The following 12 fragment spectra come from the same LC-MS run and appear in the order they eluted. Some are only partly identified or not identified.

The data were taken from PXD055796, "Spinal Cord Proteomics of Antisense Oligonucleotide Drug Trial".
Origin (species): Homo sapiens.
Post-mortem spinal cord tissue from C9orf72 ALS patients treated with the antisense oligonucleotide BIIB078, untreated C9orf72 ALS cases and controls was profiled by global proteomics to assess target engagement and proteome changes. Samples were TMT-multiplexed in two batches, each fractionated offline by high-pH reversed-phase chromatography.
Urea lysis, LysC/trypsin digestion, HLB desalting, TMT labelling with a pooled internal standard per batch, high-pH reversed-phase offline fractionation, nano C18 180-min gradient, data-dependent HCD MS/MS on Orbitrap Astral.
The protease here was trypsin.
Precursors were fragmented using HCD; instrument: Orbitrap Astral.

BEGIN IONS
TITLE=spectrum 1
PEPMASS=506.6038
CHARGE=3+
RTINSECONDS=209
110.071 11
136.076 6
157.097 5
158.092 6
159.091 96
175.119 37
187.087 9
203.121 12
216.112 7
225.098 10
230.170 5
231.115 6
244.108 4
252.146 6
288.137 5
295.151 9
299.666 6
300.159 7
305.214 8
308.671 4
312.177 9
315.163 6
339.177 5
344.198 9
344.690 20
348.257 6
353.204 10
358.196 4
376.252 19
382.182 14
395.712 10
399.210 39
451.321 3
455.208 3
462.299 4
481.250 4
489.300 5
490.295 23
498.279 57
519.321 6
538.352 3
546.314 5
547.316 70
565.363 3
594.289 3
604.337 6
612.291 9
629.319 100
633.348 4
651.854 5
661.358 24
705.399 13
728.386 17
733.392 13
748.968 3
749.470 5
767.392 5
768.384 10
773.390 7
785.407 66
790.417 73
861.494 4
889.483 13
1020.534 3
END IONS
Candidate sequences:
#1 [+304.2071]-ANGWGVMVSHR: 0.99
Residues whose order the peaks leave open: none
Annotated peaks: 175.12 = y1, 312.18 = y2, 399.21 = y3, 498.28 = y4, 629.32 = y5, 315.16 = y5^2, 728.39 = y6, 785.41 = y7, 376.25 = b1, 490.30 = b2, 547.32 = b3, 733.39 = b4, 790.42 = b5, 889.48 = b6, 1020.53 = b7, 158.09 = y1-NH3, 295.15 = y2-NH3, 382.18 = y3-NH3, 481.25 = y4-NH3, 612.29 = y5-NH3, 767.39 = y7-H2O, 768.38 = y7-NH3, 773.39 = b5-NH3, 348.26 = a1, 462.30 = a2, 519.32 = a3, 705.40 = a4, 861.49 = a6, 157.10 = int(GV), 203.12 = int(VM-CO), 216.11 = int(GW-CO), 225.10 = int(SH), 231.12 = int(VM), 244.11 = int(GW), 288.14 = int(GVM), 455.21 = int(MVSH), 110.07 = imm H, 159.09 = imm W, 305.21 = whole tag

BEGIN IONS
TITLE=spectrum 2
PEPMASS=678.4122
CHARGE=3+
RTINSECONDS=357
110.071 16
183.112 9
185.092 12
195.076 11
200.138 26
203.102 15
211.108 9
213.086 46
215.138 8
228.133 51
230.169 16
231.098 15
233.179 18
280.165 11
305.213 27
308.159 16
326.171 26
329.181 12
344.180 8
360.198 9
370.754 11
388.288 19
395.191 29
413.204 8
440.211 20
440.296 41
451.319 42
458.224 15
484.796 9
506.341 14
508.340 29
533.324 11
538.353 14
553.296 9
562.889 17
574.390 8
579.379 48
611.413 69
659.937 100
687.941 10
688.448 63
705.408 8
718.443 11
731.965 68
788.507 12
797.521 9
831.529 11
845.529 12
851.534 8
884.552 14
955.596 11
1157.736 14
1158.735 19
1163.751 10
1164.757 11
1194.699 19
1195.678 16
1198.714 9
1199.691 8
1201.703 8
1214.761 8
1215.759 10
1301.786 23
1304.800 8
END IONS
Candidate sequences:
#1 ETLNISGPPLK[+304.2071]AGK[+304.2071]: 0.99
Residues whose order the peaks leave open: E1-T2
Annotated peaks: 451.32 = y1, 508.34 = y2, 579.38 = y3, 506.34 = y4^2, 562.89 = y5^2, 611.41 = y6^2, 659.94 = y7^2, 688.45 = y8^2, 731.97 = y9^2, 788.51 = y10^2, 845.53 = y11^2, 231.10 = b2, 344.18 = b3, 458.22 = b4, 213.09 = b2-H2O, 326.17 = b3-H2O, 440.21 = b4-H2O, 553.30 = b5-H2O, 203.10 = a2, 200.14 = int(LN-CO), 215.14 = int(TL), 228.13 = int(LN), 329.18 = int(TLN), 305.21 = whole tag

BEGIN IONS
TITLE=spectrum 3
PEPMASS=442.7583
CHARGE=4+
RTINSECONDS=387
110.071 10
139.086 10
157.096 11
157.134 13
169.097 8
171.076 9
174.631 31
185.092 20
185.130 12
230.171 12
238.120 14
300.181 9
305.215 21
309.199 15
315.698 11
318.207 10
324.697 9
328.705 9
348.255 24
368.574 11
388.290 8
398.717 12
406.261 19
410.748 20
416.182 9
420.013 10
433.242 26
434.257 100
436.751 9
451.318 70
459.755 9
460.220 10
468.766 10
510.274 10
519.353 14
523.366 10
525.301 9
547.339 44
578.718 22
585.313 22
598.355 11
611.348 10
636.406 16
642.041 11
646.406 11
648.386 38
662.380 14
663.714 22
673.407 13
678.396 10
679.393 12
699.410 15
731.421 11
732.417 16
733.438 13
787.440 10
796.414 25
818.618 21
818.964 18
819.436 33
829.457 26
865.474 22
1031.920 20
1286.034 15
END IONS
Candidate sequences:
#1 [+304.2071]-EITALAPS[-18.0106]TM[+15.9949]K[+304.2071]: 0.65
#2 [+304.2071]-EITALAPST[-18.0106]M[+15.9949]K[+304.2071]: 0.20
Annotated peaks, taking the likeliest candidate: 451.32 = y1, 598.36 = y2, 699.41 = y3, 865.47 = y5, 433.24 = y5^2, 468.77 = y6^2, 525.30 = y7^2, 611.35 = y9^2, 434.26 = b1, 547.34 = b2, 648.39 = b3, 459.76 = y6-H2O^2, 406.26 = a1, 519.35 = a2, 238.12 = int(APS[-18.0106]), 305.22 = whole tag

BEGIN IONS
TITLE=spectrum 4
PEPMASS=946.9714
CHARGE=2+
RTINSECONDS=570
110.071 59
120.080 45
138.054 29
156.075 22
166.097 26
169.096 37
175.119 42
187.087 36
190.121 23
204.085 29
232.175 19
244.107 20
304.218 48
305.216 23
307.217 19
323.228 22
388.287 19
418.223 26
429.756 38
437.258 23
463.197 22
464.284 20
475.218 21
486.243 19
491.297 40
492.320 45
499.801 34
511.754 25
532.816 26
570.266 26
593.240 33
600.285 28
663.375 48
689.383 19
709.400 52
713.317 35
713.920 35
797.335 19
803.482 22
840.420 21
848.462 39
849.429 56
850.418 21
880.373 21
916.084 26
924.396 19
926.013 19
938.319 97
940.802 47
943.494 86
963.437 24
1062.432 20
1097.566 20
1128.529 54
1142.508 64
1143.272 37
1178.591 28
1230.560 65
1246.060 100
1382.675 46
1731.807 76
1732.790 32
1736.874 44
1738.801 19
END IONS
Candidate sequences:
#1 [+304.2071]-WTAANSWGPAWGER: 0.65
#2 anything else: 0.35
Annotated peaks: 175.12 = y1, 1230.56 = y11, 491.30 = b1, 663.38 = b3, 848.46 = b5, 1178.59 = b8, 600.29 = y5-H2O, 1142.51 = y10-NH3, 305.22 = whole tag

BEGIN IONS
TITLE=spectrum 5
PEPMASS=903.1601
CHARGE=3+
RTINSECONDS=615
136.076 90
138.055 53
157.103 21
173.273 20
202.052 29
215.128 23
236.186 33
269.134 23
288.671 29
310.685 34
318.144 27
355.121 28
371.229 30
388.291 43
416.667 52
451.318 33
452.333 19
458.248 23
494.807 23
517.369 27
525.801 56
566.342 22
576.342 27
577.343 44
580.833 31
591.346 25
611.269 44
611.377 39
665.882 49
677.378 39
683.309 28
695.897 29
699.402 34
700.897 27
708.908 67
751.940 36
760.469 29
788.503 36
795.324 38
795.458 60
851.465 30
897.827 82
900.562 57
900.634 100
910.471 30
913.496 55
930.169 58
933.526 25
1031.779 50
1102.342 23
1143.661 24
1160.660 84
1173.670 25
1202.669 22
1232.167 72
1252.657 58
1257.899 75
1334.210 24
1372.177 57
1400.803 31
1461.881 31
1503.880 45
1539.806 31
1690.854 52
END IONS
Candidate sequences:
#1 [+304.2071]-RDLVLSGDLGSLYAM[+15.9949]TQDK[+304.2071] isolated at M+1: 0.85
#2 anything else: 0.15
Residues whose order the peaks leave open: R1-D2, L3-V4, L5-S6, G7-D8, L9-G10, S11-M15, T16-Q17
Annotated peaks: 451.32 = y1, 566.34 = y2, 795.46 = y4, 576.34 = b2, 288.67 = b2^2, 788.50 = b4, 494.81 = b6^2, 1160.66 = b8, 580.83 = b8^2, 665.88 = b10^2, 677.38 = y3-NH3, 700.90 = b11-NH3^2, 371.23 = int(LGSL), 136.08 = imm Y, 577.34 = b2+i

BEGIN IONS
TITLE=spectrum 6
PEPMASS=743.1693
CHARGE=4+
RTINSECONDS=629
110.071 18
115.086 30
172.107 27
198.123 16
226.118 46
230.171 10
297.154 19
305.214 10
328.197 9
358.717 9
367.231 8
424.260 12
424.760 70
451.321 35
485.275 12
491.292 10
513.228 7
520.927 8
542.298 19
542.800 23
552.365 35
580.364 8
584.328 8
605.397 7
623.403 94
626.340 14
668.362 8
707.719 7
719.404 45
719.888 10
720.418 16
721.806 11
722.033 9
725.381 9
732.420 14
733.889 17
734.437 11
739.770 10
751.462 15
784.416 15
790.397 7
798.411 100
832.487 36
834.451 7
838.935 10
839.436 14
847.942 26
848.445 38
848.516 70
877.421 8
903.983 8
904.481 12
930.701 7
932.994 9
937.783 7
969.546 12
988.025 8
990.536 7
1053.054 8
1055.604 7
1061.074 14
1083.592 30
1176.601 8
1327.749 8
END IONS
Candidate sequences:
#1 [+304.2071]-WIDIHNPATNEVIGRVPQATK[+304.2071] isolated at M+2: 0.80
#2 [+304.2071]-WIDIHNPATN[+0.9840]EVIGRVPQATK[+304.2071] isolated at M+1: 0.10
Annotated peaks, taking the likeliest candidate: 451.32 = y1, 552.37 = y2, 623.40 = y3, 751.46 = y4, 848.52 = y5, 424.76 = y5^2, 491.29 = b1, 719.40 = b3, 832.49 = b4, 969.55 = b5, 485.28 = b5^2, 1083.59 = b6, 542.30 = b6^2, 626.34 = b8^2, 733.89 = b10^2, 798.41 = b11^2, 847.94 = b12^2, 904.48 = b13^2, 932.99 = b14^2, 605.40 = y3-H2O, 734.44 = y4-NH3, 367.23 = y4-H2O^2, 725.38 = b10-NH3^2, 838.94 = b12-H2O^2, 839.44 = b12-NH3^2, 198.12 = int(PQ-CO), 226.12 = int(PQ), 297.15 = int(PQA), 513.23 = int(PATNE), 110.07 = imm H, 305.21 = whole tag, 542.80 = b6^2+i, 848.45 = b12^2+i

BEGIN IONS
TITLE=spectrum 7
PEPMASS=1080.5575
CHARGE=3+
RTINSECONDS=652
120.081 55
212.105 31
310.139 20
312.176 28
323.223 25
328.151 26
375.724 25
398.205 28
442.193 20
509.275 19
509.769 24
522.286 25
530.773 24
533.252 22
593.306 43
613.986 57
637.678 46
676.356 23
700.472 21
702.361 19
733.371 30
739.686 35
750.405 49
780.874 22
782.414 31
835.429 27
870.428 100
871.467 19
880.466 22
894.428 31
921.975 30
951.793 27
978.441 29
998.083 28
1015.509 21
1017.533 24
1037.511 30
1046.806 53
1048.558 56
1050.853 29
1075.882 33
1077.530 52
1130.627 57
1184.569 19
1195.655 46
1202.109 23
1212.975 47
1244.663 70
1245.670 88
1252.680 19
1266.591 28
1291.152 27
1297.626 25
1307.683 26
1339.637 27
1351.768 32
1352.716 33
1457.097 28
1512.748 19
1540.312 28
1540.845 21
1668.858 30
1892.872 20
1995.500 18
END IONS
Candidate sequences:
#1 [+304.2071]-QQPTQ[-17.0265]FINPETPGYVGFANLPNQVHR: 0.15
#2 [+304.2071]-Q[-17.0265]QPTQFINPETPGYVGFANLPNQVHR: 0.10
#3 [+304.2071]-QQ[-17.0265]PTQFINPETPGYVGFANLPNQVHR: 0.10
#4 anything else: 0.65
Annotated peaks, taking the likeliest candidate: 312.18 = y2, 750.41 = y6, 1048.56 = y9, 1195.66 = y10, 676.36 = y12^2, 1017.53 = b6, 1130.63 = b7, 1244.66 = b8, 1668.86 = b12, 522.29 = y4-NH3, 733.37 = y6-NH3, 310.14 = int(PTQ[-17.0265]), 328.15 = int(PET), 442.19 = int(NPET), 120.08 = imm F, 1245.67 = b8+i

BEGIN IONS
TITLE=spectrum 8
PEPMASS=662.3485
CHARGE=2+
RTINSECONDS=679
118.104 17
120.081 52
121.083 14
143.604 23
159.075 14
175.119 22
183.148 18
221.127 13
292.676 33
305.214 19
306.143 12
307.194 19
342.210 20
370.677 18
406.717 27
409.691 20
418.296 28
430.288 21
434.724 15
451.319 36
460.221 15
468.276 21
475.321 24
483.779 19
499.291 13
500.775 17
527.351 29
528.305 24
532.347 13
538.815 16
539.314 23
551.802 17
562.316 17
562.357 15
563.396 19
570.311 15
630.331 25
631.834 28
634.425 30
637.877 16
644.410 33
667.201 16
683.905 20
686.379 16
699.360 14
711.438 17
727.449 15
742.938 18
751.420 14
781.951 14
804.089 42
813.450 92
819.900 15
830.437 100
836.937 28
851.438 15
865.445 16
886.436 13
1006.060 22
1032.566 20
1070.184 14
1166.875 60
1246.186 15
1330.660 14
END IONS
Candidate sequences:
#1 [+304.2071]-YAFSGVAFTG: 0.30
#2 anything else: 0.70
Annotated peaks: 468.28 = b1, 539.31 = b2, 686.38 = b3, 830.44 = b5, 159.08 = y2-H2O, 306.14 = y3-H2O, 120.08 = imm F, 305.21 = whole tag, 121.08 = imm F+i

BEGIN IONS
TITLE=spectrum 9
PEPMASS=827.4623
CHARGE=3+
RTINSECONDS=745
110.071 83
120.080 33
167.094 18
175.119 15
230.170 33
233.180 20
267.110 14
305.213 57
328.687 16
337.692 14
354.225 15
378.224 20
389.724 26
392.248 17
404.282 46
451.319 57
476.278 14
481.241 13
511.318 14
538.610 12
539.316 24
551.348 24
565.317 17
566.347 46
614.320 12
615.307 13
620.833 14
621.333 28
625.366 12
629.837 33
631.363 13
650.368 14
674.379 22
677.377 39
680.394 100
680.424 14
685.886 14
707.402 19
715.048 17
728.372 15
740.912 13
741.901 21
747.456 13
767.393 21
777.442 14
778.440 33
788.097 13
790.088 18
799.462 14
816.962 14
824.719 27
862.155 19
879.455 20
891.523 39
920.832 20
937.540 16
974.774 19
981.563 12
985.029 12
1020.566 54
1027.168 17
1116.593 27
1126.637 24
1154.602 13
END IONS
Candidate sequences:
#1 [+304.2071]-SFPAAIEHTIQWARDK[+304.2071] isolated at M+2: 0.85
#2 [+304.2071]-SFPAAIEHTIQ[+0.9840]WARDK[+304.2071] isolated at M+1: 0.10
Residues whose order the peaks leave open: P3-A4, H8-T9, I10-R14
Annotated peaks, taking the likeliest candidate: 451.32 = y1, 566.35 = y2, 392.25 = b1, 539.32 = b2, 707.40 = b4, 778.44 = b5, 891.52 = b6, 1020.57 = b7, 629.84 = b9^2, 620.83 = b9-H2O^2, 677.38 = b10-H2O^2, 741.90 = b11-NH3^2, 511.32 = a2, 481.24 = int(IEHT), 110.07 = imm H, 120.08 = imm F, 305.21 = whole tag, 621.33 = b9-H2O^2+i

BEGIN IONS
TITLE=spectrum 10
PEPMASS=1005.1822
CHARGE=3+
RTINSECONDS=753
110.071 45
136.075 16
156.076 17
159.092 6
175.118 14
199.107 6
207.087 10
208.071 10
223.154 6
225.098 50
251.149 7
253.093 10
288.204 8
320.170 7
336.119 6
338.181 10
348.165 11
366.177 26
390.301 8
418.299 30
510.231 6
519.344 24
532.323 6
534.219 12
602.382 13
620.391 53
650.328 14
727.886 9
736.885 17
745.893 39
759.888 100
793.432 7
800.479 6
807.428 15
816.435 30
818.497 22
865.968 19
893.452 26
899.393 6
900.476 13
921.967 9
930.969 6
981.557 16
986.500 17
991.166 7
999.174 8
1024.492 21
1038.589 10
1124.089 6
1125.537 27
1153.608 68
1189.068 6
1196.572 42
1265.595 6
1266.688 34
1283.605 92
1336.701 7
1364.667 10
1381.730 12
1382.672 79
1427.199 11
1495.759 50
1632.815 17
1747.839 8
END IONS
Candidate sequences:
#1 [+304.2071]-LTTPTYGDLN[+0.9840]HLVSATMSGVTTC[+57.0215]LR: 0.99
Residues whose order the peaks leave open: P4-T5, S18-V20, T21-C23
Annotated peaks: 175.12 = y1, 288.20 = y2, 650.33 = y5, 893.45 = y8, 1024.49 = y9, 1125.54 = y10, 1196.57 = y11, 1283.61 = y12, 1382.67 = y13, 1495.76 = y14, 1632.82 = y15, 1747.84 = y16, 930.97 = y17^2, 418.30 = b1, 519.34 = b2, 620.39 = b3, 818.50 = b5, 981.56 = b6, 1038.59 = b7, 1153.61 = b8, 1266.69 = b9, 1381.73 = b10, 759.89 = b11^2, 816.44 = b12^2, 865.97 = b13^2, 1265.60 = y12-H2O, 921.97 = y17-H2O^2, 1189.07 = y22-NH3^2, 602.38 = b3-H2O, 800.48 = b5-H2O, 807.43 = b12-H2O^2, 900.48 = b14-H2O^2, 390.30 = a1, 999.17 = prec-H2O^3, 199.11 = int(TP), 223.15 = int(HL-CO), 225.10 = int(N[+0.9840]H-CO), 251.15 = int(HL), 253.09 = int(N[+0.9840]H), 336.12 = int(YGD), 366.18 = int(LN[+0.9840]H), 534.22 = int(PTYGD), 110.07 = imm H, 136.08 = imm Y

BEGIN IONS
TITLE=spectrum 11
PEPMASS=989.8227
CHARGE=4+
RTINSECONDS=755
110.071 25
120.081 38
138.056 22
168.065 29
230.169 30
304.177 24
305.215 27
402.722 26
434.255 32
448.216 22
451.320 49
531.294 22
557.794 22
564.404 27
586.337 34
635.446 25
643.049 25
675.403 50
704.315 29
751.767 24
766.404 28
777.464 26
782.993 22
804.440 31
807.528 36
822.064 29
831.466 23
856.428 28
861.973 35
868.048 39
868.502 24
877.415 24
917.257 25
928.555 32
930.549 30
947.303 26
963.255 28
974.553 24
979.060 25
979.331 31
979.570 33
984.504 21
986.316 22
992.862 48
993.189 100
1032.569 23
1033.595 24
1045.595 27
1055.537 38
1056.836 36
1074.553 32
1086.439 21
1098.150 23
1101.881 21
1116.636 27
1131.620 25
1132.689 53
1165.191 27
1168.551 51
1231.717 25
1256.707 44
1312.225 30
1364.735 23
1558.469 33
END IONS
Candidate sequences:
#1 [+304.2071]-ELQEQLAR[+0.9840]QQVHVELDVAK[+304.2071]PDLTAALK[+304.2071]: 0.90
Residues whose order the peaks leave open: L2-Q3, Q5-L6, R8-D16, V17-A18, D21-L22, T23-A24
Annotated peaks: 451.32 = y1, 564.40 = y2, 635.45 = y3, 807.53 = y5, 1132.69 = y8, 782.99 = y9^2, 868.05 = y11^2, 434.26 = b1, 675.40 = b3, 804.44 = b4, 1045.60 = b6, 1116.64 = b7, 974.55 = b20^3, 1131.62 = b25^3, 110.07 = imm H, 305.22 = whole tag

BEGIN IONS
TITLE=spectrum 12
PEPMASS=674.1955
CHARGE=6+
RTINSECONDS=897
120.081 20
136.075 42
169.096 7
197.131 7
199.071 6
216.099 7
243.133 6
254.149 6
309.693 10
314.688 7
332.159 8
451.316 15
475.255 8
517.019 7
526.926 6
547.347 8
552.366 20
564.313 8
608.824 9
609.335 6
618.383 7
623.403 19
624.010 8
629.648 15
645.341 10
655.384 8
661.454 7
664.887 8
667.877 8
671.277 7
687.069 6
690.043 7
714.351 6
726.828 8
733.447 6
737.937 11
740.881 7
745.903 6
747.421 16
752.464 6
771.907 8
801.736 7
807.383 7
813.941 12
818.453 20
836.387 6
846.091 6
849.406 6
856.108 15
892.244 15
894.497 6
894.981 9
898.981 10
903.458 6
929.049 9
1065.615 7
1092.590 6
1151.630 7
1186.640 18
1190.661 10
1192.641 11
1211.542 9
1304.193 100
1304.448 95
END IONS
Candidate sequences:
#1 [+304.2071]-EIAEAYLGYPVTNAVITVPAYFN[+0.9840]DSQRQATK[+304.2071] isolated at M+1: 0.40
#2 [+304.2071]-EIAEAYLGYPVTN[+0.9840]AVITVPAYFNDSQRQATK[+304.2071] isolated at M+1: 0.25
#3 [+304.2071]-EIAEAYLGYPVTNAVITVPAYFNDSQ[+0.9840]RQATK[+304.2071] isolated at M+1: 0.10
#4 [+304.2071]-EIAEAYLGYPVTNAVITVPAYFNDSQRQ[+0.9840]ATK[+304.2071] isolated at M+1: 0.10
#5 anything else: 0.15
Annotated peaks, taking the likeliest candidate: 451.32 = y1, 552.37 = y2, 623.40 = y3, 547.35 = b2, 618.38 = b3, 747.42 = b4, 818.45 = b5, 1151.63 = b8, 733.45 = y4-H2O, 332.16 = int(PAY), 120.08 = imm F, 136.08 = imm Y